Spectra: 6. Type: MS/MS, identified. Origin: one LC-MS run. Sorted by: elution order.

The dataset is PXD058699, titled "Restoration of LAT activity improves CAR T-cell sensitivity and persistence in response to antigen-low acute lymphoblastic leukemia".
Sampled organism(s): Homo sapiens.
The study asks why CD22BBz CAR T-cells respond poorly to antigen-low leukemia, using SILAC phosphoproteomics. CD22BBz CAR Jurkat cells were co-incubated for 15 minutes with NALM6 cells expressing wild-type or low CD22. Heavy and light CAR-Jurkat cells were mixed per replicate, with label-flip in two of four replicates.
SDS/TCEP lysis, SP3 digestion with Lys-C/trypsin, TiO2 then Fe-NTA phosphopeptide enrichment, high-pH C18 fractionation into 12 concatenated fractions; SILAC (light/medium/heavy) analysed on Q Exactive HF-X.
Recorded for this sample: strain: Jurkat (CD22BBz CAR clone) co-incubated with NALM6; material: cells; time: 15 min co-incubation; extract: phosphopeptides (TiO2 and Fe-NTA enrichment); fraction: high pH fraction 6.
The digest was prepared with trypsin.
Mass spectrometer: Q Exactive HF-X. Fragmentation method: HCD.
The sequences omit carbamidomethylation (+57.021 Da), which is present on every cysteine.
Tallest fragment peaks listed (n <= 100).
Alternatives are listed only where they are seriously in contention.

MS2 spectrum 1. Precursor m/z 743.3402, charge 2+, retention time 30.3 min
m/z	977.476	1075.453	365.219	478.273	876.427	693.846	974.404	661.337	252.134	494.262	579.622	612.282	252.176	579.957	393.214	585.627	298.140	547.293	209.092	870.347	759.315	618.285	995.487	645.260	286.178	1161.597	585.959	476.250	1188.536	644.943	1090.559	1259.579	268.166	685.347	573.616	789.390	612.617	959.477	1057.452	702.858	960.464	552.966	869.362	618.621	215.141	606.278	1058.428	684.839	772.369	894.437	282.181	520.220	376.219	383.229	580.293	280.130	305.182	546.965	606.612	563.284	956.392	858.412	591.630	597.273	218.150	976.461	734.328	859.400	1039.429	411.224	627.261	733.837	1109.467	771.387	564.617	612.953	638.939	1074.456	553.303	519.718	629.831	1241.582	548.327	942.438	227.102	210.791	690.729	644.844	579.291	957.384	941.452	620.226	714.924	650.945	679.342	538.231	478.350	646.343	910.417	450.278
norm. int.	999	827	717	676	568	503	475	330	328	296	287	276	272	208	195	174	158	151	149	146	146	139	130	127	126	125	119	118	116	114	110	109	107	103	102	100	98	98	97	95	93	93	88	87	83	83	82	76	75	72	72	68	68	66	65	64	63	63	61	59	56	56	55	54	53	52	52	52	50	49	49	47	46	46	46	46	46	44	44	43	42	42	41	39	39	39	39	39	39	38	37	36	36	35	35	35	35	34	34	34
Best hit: EPAITSQNS[Phospho]PEAR[Label:13C(6)]
Probability correct: 99%
Assignments: b2-H2O at 209.092; int. IT at 215.141; b2 at 227.102; y2 at 252.176; int. AIT-H2O at 268.166; b3-H2O at 280.130; int. PAI at 282.181; int. AIT at 286.178; b3 at 298.140; a4 at 383.229; b4-H2O at 393.214; b4 at 411.224; y4 at 478.273; b5-H2O at 494.262; y9 2+ at 538.231; y5-H3PO4 at 547.293; y5-H2O at 627.261; y12-H3PO4 2+ at 629.831; y6-H3PO4 at 661.337; p-H2O 2+ at 734.328; y6 at 759.315; y7-H3PO4 at 789.390; y7-H2O at 869.362; y7-NH3 at 870.347; y8-H3PO4 at 876.427; y8-H2O at 956.392; y8-NH3 at 957.384; y8 at 974.404; y9-H3PO4 at 977.476; y9-NH3 at 1058.428; y9 at 1075.453; y10-H3PO4 at 1090.559; y11-H3PO4 at 1161.597; y10 at 1188.536; y11 at 1259.579

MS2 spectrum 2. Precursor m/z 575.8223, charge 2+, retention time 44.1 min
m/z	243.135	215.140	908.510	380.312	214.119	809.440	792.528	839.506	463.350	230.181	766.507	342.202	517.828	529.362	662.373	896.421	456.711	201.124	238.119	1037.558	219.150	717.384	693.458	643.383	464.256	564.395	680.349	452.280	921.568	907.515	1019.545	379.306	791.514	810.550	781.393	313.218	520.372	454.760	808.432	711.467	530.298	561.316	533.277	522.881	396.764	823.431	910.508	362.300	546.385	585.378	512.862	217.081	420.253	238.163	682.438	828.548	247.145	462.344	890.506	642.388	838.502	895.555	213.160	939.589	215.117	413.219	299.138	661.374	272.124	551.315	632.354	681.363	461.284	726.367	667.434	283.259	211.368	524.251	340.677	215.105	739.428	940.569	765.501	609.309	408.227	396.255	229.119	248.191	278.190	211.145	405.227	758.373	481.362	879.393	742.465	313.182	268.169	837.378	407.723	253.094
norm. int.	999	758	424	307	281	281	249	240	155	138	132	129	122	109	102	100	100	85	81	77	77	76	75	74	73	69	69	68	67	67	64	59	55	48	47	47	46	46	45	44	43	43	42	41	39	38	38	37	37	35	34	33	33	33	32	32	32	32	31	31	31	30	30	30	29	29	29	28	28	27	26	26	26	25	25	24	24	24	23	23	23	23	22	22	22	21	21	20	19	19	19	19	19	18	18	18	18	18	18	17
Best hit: LEVFTT[Phospho]PK[Label:2H(4)]K[Label:2H(4)]
Probability correct: 90%
Other candidates: LEVFT[Phospho]TPK[Label:2H(4)]K[Label:2H(4)] - 5%
Assignments, taking the likeliest candidate: int. EV-CO at 201.124; a2 at 215.140; int. VF-CO at 219.150; int. EV at 229.119; int. PK[Label:2H(4)] at 230.181; b2 at 243.135; int. VF at 247.145; y2 at 283.259; b3 at 342.202; y3-H2O at 362.300; y3 at 380.312; y6 2+ at 405.227; y7 2+ at 454.760; y4-H3PO4 at 463.350; y5-H3PO4 at 564.395; y5 at 662.373; y6-H3PO4 at 711.467; y6 at 809.440; y7-H2O at 890.506; y7 at 908.510; y8-H3PO4 at 939.589; y8-H2O at 1019.545; y8 at 1037.558

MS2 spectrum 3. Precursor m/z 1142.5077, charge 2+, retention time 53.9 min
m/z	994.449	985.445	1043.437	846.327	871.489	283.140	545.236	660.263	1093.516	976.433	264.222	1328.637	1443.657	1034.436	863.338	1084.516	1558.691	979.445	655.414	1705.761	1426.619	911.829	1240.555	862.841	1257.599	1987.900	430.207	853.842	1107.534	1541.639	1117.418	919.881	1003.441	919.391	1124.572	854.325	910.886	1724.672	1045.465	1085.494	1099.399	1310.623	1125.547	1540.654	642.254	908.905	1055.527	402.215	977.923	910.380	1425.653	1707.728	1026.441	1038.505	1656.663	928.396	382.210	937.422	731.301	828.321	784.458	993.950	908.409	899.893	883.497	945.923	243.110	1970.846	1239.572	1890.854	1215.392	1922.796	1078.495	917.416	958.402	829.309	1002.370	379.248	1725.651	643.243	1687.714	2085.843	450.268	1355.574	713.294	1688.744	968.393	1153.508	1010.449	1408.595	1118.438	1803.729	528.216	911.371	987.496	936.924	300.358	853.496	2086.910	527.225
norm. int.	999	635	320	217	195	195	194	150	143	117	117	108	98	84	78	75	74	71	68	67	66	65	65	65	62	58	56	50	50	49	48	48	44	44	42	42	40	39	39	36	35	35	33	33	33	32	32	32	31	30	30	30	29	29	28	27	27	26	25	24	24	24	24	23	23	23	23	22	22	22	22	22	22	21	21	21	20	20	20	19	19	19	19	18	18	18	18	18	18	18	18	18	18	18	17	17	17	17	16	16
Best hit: VVPGQFDDADSS[Phospho]DSENR[Label:13C(6)]DLK[Label:2H(4)]
Probability correct: 90%
Other candidates: VVPGQFDDADS[Phospho]SDSENR[Label:13C(6)]DLK[Label:2H(4)] - 10%
Assignments, taking the likeliest candidate: y2 at 264.222; int. PGQ at 283.140; y3 at 379.248; int. VPGQ at 382.210; int. PGQF at 430.207; int. PGQFD at 545.236; y5 at 655.414; int. PGQFDD at 660.263; y6 at 784.458; y7 at 871.489; y16-H3PO4 2+ at 917.416; y17-H3PO4 2+ at 945.923; y18-H3PO4 2+ at 994.449; b10-H2O at 1026.441; y18-H2O 2+ at 1034.436; y18 2+ at 1043.437; y9-H3PO4 at 1055.527; p-H3PO4 2+ at 1093.516; y9 at 1153.508; y10 at 1240.555; y11-H3PO4 at 1257.599; y12-H3PO4 at 1328.637; y11 at 1355.574; y12-H2O at 1408.595; y12 at 1426.619; y13-H3PO4 at 1443.657; y13 at 1541.639; y14-H3PO4 at 1558.691; y14 at 1656.663; y15-H3PO4 at 1705.761; y15 at 1803.729; y17-H3PO4 at 1890.854; b18-H3PO4 at 1922.796; y18-H3PO4 at 1987.900; y18 at 2085.843

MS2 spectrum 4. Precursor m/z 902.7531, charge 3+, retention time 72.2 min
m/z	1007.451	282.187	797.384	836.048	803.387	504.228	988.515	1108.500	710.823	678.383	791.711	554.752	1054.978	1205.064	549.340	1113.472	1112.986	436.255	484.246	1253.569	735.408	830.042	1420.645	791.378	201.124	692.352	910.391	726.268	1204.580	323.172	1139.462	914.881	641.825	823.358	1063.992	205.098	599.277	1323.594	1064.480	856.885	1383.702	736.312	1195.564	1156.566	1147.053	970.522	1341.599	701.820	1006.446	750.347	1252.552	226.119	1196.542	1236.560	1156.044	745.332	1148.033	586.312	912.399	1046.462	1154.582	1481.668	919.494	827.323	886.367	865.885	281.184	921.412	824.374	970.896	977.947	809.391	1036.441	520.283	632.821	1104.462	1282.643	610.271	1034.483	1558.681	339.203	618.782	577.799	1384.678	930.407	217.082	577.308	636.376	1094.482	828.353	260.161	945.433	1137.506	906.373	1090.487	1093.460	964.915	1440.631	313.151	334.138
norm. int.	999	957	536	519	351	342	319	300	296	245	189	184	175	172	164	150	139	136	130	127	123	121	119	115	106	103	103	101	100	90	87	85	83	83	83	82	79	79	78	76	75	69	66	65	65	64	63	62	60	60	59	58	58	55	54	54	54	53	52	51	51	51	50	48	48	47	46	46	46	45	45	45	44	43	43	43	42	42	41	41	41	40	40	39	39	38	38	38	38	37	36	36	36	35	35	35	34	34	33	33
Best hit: SLPPQLLEGPSS[Phospho]PSQTPSSHDSDTR[Label:13C(6)]
Probability correct: 95%
Assignments: b2 at 201.124; int. DT at 217.082; int. PQ at 226.119; y2 at 282.187; int. PSQ at 313.151; int. PPQ at 323.172; int. PQL at 339.203; int. LPPQ at 436.255; y4 at 484.246; y9 2+ at 504.228; int. PPQLL at 549.340; y10 2+ at 554.752; y5 at 599.277; y11-NH3 2+ at 610.271; y11 2+ at 618.782; b6 at 636.376; int. PPQLLE at 678.383; y13-H2O 2+ at 701.820; y13 2+ at 710.823; y14-H3PO4 2+ at 745.332; y7 at 823.358; y23 3+ at 836.048; y17-H3PO4 2+ at 865.885; y16 2+ at 886.367; y17-NH3 2+ at 906.373; y8 at 910.391; y17 2+ at 914.881; y18-H3PO4 2+ at 930.407; y18-NH3 2+ at 970.896; y9 at 1007.451; y10-H2O at 1090.487; y10 at 1108.500; y22-H3PO4 2+ at 1156.044; y22-NH3 2+ at 1196.542; y23-H3PO4 2+ at 1204.580; y11 at 1236.560; y23 2+ at 1253.569; y12 at 1323.594; y13 at 1420.645

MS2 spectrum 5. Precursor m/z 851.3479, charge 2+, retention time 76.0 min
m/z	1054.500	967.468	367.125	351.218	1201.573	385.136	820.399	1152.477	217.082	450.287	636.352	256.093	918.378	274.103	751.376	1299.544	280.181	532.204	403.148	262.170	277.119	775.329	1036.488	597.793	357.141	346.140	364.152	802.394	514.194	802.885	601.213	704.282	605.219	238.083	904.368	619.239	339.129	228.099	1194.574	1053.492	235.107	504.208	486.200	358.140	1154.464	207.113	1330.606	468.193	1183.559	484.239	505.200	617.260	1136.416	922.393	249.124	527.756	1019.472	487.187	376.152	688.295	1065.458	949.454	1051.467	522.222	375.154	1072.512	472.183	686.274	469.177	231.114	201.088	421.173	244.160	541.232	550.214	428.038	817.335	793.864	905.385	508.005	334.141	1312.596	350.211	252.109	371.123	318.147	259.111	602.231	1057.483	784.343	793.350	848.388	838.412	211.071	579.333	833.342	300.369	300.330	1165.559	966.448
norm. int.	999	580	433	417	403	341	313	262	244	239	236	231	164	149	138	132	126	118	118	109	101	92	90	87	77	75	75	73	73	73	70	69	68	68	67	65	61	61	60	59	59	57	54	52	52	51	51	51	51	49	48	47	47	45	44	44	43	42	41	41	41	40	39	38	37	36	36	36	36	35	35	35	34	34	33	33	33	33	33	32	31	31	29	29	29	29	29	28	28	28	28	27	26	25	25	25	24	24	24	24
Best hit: EGSEFSFS[Phospho]DGEVAEK[Label:2H(4)]
Probability correct: 99%
Assignments: int. AE at 201.088; int. FS-CO at 207.113; int. SE at 217.082; int. FS at 235.107; int. EF-CO at 249.124; b3-H2O at 256.093; y2-H2O at 262.170; b3 at 274.103; int. EF at 277.119; y2 at 280.181; int. SEF-H2O at 346.140; y3 at 351.218; int. SEF at 364.152; a4 at 375.154; b4-H2O at 385.136; b4 at 403.148; int. GSEF at 421.173; y4 at 450.287; y9-H3PO4 2+ at 484.239; a5 at 522.222; y10-H3PO4 2+ at 527.756; b5-H2O at 532.204; b5 at 550.214; y5 at 579.333; b6-H2O at 619.239; y6 at 636.352; y7 at 751.376; y8-H3PO4 at 820.399; y8 at 918.378; y9-H3PO4 at 967.468; y10-H3PO4 at 1054.500; y10 at 1152.477; y11-H3PO4 at 1201.573; y11 at 1299.544; y12-H3PO4 at 1330.606

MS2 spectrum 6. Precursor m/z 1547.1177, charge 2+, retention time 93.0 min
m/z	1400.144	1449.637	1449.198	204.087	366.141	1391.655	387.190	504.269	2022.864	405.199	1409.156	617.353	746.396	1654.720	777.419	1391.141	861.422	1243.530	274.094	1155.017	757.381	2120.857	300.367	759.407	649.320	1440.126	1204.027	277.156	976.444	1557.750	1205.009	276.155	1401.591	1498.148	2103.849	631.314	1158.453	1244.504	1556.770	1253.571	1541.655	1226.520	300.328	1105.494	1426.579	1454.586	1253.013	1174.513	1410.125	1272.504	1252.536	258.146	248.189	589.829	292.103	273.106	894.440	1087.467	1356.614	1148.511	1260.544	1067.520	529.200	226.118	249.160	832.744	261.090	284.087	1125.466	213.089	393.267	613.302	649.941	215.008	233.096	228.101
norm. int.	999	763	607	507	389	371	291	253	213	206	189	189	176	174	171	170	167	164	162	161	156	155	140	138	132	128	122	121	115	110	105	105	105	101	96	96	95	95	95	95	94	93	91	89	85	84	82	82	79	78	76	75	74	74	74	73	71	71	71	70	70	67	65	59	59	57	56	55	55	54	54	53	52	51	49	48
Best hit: YLVDGTKPNAGS[Phospho]EEIS[Phospho]S[Phospho]EDDELVEEK
Probability correct: 90%
Assignments: a2 at 249.160; y2-H2O at 258.146; y2 at 276.155; b2 at 277.156; y3-H2O at 387.190; y3 at 405.199; y4 at 504.269; y5 at 617.353; b6-H2O at 631.314; b6 at 649.320; y6 at 746.396; b7-H2O at 759.407; b7 at 777.419; y7 at 861.422; y8 at 976.444; y9 at 1105.494; y10-H3PO4 at 1174.513; y22-H3PO4 2+ at 1253.013; y10 at 1272.504; y12-H3PO4 at 1454.586; b14 at 1541.655; b15-H3PO4 at 1556.770